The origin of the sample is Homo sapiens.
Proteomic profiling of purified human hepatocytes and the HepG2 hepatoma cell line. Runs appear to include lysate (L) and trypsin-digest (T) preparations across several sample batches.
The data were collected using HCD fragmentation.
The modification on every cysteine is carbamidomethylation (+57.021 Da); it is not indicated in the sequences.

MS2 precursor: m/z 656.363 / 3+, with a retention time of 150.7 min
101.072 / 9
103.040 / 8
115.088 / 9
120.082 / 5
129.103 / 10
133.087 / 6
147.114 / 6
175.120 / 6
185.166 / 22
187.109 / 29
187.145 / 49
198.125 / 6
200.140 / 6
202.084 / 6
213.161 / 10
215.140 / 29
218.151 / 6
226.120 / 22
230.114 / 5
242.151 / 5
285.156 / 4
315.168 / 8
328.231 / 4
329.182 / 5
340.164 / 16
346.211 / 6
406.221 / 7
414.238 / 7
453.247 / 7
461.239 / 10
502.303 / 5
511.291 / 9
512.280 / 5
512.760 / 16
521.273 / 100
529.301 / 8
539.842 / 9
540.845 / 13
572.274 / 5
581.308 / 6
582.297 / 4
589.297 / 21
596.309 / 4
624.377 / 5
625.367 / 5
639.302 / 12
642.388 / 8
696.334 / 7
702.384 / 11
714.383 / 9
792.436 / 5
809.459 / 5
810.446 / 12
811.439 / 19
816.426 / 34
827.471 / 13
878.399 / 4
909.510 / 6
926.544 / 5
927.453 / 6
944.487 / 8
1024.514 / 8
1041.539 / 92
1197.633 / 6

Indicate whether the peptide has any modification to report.
No, there is none to report.

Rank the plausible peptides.
TLLSNIQGVPQNIQDQAK, very high

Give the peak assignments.
521.273 is y9^2 | 1041.539 is y9 | 187.145 is a2 | 816.426 is y7 | 215.140 is b2 | 226.120 is int PQ | 589.297 is y5 | 340.164 is int PQN | 512.760 is y9-17^2 | 827.471 is b8 | 810.446 is b8-17 | 702.384 is y6 | 129.103 is y1-18 | 461.239 is y4 | 511.291 is b5-18 | 101.072 is imm. Q | 642.388 is b6 | 315.168 is int LSN | 1024.514 is y9-17 | 529.301 is b5 | 944.487 is y8 | 696.334 is int PQNIQD | 453.247 is int PQNI | 147.114 is y1 | 200.140 is y2-18 | 202.084 is int SN | 198.125 is int PQ-28 | 218.151 is y2 | 909.510 is b9-17 | 581.308 is int PQNIQ | 346.211 is y3 | 927.453 is y8-17 | 1197.633 is y11 | 809.459 is b8-18 | 624.377 is b6-18 | 572.274 is y5-17 | 512.280 is b5-17 | 242.151 is int IQ | 329.182 is y3-17 | 926.544 is b9 | 285.156 is int QGV

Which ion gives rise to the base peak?
Peak at m/z 521.273, assigned y9^2: the last 9 residues (PQNIQDQAK), charge 2+.

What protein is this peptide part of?
Perilipin-2 (PLIN2, Q99541), residues 327 to 344.

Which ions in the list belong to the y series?
y1, y2, y3, y4, y5, y6, y7, y8, y9 and y11.

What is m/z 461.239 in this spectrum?
Assignment for m/z 461.239: y4, i.e. the last 4 residues (DQAK), charge 1+.